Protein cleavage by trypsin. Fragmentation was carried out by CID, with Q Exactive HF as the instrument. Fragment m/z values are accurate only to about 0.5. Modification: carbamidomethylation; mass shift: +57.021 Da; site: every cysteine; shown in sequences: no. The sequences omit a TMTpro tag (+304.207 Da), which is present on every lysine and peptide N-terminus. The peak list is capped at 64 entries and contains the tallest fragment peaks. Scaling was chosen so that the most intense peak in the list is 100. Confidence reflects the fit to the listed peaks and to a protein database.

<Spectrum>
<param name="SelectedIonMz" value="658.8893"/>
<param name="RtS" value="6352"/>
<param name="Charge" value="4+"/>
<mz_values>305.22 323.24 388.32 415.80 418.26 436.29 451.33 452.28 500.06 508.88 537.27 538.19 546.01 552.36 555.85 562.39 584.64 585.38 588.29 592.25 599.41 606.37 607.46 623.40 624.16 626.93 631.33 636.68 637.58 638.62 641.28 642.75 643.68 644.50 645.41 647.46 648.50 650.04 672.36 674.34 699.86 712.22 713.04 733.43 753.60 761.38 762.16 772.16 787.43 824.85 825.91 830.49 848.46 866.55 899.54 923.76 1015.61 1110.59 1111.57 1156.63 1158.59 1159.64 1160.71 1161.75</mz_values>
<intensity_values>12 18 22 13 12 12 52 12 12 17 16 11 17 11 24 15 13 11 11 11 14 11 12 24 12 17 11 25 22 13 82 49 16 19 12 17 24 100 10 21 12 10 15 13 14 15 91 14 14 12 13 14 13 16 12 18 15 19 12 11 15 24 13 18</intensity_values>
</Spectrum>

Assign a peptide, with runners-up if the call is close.
TEILSLEKPLLLHTGM(ox)GR
Est. probability: 99%
Lower-ranked matches: nothing close

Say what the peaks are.
- 436.29: y4+
- 537.27: y5+
- 674.34: y6+
- 787.43: y7+
- 1110.59: y10+
- 555.85: y10++
- 772.16: y11++
- 648.50: b3+
- 761.38: b4+
- 848.46: b5+
- 762.16: b8++
- 923.76: b11++
- 830.49: b5-H2O+
- 1111.57: y10+ M+1